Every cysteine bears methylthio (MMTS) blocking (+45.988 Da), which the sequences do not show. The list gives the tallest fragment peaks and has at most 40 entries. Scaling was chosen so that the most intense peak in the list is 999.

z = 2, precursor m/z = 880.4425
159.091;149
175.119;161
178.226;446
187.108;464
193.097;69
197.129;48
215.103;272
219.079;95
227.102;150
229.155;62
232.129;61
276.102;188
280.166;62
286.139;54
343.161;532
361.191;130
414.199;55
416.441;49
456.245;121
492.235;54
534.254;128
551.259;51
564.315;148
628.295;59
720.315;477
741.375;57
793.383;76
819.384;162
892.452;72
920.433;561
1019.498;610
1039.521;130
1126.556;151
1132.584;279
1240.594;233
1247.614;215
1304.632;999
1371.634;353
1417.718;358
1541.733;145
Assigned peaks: y2 +PL = 229.155, y4 +CR = 534.254, y6 +GE = 720.315, y7 +V = 819.384, y8 +T = 920.433, y9 +V = 1019.498, y10 +I = 1132.584, y11 +D = 1247.614, y12 +G = 1304.632, y13 +I = 1417.718, b2 +DV = 215.103, b3 +Q = 343.161, b4 +I = 456.245, b6 +GD = 628.295, b7 +I = 741.375, a2 = 187.108, int(IGD) = 286.139, int(QIGD) = 414.199
Likeliest peptide: DVQIGDIVTVGECRPL
Probability: 0.99
Theoretical neutral mass: 1758.8644 Da; Share of listed intensity explained: 64%; Cleavages seen: 11 of 15; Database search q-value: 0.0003; Observed mass: 1758.870 Da; Residues the ladder does not order: D1-V2, G11-E12, C13-R14, P15-L16

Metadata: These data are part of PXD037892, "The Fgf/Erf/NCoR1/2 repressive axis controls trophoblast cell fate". The sample material stems from Mus musculus. Anti-FLAG M2 co-immunoprecipitation from nuclear extracts of Tbl1x-3xFlag trophoblast stem cells; on-bead trypsin/LysC digestion; nano RSLC coupled to Orbitrap Fusion Lumos or Q Exactive HF. Sample details: strain: TSGFP trophoblast stem cell line; material: trophoblast stem cells; genotype: Tbl1x-3xFlag overexpression; treatment: PD0325901; dose: 3 µM; extract: anti-FLAG co-immunoprecipitation of nuclear extract, on-bead digest; method: Orbitrap Fusion Lumos. Digestion was done with trypsin. Note that fragmentation was by HCD.